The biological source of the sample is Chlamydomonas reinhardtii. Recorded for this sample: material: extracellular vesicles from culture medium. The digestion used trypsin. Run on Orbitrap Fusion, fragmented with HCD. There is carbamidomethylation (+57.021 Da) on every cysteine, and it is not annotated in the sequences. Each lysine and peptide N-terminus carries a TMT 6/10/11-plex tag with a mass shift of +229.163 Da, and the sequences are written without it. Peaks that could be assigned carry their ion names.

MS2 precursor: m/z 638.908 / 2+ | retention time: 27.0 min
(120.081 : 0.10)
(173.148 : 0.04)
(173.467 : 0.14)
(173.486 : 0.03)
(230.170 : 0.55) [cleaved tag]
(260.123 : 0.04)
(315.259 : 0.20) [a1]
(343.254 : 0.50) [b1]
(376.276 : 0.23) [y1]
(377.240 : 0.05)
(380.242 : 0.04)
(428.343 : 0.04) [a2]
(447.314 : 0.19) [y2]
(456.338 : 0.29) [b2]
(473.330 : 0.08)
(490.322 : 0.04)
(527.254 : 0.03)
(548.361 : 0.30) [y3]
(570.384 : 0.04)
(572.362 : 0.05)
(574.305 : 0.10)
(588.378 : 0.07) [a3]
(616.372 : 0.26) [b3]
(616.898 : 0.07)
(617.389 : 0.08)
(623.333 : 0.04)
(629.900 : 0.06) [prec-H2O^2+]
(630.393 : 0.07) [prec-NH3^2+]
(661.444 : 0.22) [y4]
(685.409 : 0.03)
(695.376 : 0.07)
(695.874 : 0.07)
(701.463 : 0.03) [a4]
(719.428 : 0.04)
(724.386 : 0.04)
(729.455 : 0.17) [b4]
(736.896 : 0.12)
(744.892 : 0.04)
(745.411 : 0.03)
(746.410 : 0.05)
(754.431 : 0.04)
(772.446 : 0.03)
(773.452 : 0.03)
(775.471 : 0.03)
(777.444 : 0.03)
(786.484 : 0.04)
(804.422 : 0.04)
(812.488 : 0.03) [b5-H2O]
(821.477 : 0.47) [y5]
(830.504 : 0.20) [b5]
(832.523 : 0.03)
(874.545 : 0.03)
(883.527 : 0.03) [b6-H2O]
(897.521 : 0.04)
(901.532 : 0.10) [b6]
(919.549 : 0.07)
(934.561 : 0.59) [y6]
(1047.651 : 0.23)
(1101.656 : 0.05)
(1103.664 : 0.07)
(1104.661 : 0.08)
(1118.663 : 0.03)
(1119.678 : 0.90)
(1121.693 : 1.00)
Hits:
1. LLCLTAK (prob. 99%)
Modified residues: only the fixed ones | Explained intensity: 52% | Bond coverage: 6 of 6 | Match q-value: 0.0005 | From protein: Serine/threonine-protein phosphatase (CHLRE_06g292550v5, Q9XGU3) | Protein positions: 34-40 | Organism: Chlamydomonas reinhardtii | Order not shown by the fragments: none